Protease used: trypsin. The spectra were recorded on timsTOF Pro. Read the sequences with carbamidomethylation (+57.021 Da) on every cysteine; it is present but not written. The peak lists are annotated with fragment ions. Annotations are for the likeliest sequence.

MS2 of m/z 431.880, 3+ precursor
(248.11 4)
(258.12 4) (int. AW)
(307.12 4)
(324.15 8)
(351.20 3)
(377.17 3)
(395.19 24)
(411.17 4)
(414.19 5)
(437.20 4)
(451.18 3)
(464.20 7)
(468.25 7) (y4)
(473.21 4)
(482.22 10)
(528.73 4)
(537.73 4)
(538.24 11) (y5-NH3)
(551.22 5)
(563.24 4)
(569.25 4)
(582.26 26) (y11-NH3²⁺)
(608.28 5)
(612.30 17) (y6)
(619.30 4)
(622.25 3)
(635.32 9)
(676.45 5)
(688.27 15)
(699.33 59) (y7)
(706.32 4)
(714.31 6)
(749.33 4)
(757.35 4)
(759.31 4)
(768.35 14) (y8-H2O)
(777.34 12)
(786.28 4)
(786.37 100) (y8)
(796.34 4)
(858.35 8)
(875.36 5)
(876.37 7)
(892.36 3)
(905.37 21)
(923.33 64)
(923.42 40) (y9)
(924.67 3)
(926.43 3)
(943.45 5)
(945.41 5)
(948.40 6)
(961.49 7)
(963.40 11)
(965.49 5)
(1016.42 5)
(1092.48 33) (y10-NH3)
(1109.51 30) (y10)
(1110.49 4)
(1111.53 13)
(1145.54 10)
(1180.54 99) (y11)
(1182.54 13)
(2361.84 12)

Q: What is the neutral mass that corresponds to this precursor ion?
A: Result 1292.618 Da; calc: (m/z − 1.00728) × 3.

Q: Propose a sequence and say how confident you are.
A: LAWHSSGSYSAK 99%

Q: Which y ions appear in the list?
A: y4, y6, y7, y8, y9, y10 and y11.

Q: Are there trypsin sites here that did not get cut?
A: None.

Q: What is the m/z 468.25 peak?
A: m/z 468.25 is y4: the last 4 residues (YSAK), charge 1+.

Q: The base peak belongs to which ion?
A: m/z 786.37 is identified as y8, representing the last 8 residues (SSGSYSAK), charge 1+.